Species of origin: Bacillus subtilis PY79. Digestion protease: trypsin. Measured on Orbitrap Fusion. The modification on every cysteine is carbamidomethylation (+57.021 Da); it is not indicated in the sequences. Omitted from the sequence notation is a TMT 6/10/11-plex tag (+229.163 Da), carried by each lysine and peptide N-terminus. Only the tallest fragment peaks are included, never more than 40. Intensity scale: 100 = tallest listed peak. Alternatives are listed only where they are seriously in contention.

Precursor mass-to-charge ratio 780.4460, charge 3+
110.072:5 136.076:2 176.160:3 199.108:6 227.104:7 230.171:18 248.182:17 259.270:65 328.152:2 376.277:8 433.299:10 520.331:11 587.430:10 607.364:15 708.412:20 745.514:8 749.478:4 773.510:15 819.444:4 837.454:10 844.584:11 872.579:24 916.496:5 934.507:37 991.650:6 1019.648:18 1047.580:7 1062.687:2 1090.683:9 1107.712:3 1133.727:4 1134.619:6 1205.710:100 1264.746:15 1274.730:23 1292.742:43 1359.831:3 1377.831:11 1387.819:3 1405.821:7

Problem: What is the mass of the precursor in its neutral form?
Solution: Evaluating 3 × (m/z − 1.00728) gives 2338.316 Da.

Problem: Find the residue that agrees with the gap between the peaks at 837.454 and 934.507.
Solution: The distance between the peaks is 97.053, which fits the residue mass of proline (P), 97.053.

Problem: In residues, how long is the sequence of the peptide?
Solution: 15 amino acid residues.

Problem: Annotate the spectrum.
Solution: 376.28 (y1 +K); 433.30 (y2 +G); 520.33 (y3 +S); 607.36 (y4 +S); 708.41 (y5 +T); 837.45 (y6 +E); 934.51 (y7 +P); 1134.62 (y9 +SL); 587.43 (b1 +K); 773.51 (b2 +W); 872.58 (b3 +V); 1019.65 (b4 +F); 1090.68 (b5 +A); 1205.71 (b6 +D); 1292.74 (b7 +S); 1405.82 (b8 +L); 819.44 (y6-18); 916.50 (y7-18); 1274.73 (b7-18); 1387.82 (b8-18); 745.51 (a2); 844.58 (a3); 991.65 (a4); 1062.69 (a5); 1264.75 (a7); 1377.83 (a8); 199.11 (int. PE-28); 227.10 (int. PE); 328.15 (int. PET); 230.17 (cleaved tag)

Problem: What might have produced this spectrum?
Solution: KWVFADSLPETSSGK
ID confidence: high

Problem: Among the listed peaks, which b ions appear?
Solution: b1, b2, b3, b4, b5, b6, b7 and b8.

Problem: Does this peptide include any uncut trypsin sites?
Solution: Cleavage did not occur after K1; the total is 1.

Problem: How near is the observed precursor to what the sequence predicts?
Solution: theoretical_mz=780.4453; error=+0.9 ppm.

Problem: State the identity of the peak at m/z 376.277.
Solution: m/z 376.277 corresponds to y1, i.e. the last residue (K), charge 1+.